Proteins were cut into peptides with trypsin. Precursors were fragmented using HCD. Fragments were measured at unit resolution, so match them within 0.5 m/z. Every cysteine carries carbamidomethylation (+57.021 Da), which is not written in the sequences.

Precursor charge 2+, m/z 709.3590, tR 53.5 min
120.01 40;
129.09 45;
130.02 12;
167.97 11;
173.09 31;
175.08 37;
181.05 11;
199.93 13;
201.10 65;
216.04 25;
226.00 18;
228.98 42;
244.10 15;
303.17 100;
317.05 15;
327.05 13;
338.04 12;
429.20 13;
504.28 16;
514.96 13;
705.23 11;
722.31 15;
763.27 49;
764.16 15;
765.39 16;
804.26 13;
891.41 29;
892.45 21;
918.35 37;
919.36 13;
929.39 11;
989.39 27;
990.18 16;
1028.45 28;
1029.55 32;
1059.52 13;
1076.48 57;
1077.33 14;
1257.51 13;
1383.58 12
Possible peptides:
- DLLSANSVNPMTR (0.99)
Modified residues: none; Formula: C58H100N18O21S; Theoretical neutral mass: 1416.7031 Da; Explained intensity: 35%; Order not shown by the fragments: D1-L2, S7-N9, P10-T12
Explained peaks: 175.08 y1; 504.28 y4; 804.26 y7; 918.35 y8; 989.39 y9; 1076.48 y10; 228.98 b2; 429.20 b4; 1059.52 y10-NH3; 201.10 a2; 919.36 y8 iso1; 1077.33 y10 iso1